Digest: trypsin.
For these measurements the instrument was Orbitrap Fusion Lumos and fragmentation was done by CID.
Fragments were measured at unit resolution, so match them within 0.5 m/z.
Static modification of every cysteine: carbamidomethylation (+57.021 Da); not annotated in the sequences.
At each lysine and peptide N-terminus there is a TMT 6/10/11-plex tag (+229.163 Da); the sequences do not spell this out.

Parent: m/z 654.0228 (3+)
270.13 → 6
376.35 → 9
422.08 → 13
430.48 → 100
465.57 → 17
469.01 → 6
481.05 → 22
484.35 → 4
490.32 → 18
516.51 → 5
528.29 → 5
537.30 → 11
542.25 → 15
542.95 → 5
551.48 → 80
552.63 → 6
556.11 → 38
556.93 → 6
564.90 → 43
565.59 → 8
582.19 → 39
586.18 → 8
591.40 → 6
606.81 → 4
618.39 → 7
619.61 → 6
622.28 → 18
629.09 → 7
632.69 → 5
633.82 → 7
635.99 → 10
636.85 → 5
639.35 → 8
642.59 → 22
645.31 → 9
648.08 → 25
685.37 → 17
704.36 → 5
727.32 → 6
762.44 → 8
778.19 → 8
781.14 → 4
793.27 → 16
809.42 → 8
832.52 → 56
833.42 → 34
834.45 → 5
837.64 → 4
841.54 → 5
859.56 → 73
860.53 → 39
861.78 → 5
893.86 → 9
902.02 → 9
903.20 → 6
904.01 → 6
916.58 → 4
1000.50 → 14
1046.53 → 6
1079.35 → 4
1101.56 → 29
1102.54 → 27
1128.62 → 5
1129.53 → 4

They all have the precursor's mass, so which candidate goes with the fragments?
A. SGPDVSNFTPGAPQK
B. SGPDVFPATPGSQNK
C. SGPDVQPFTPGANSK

Choose B, SGPDVFPATPGSQNK.

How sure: very high
Annotated peaks:
376.35	y1+
430.48	y6++
465.57	b7++
481.05	y7++
490.32	y2+
516.51	y8++
542.25	b9-H2O++
551.48	b9++
564.90	y9++
586.18	b4+
618.39	y3+
648.08	prec-H2O+++
685.37	b5+
762.44	y5+
832.52	b6+
833.42	b6+ 13C
841.54	y6-H2O+
859.56	y6+
860.53	y6+ 13C
1000.50	b8+
1101.56	b9+
1128.62	y9+
1129.53	y9+ 13C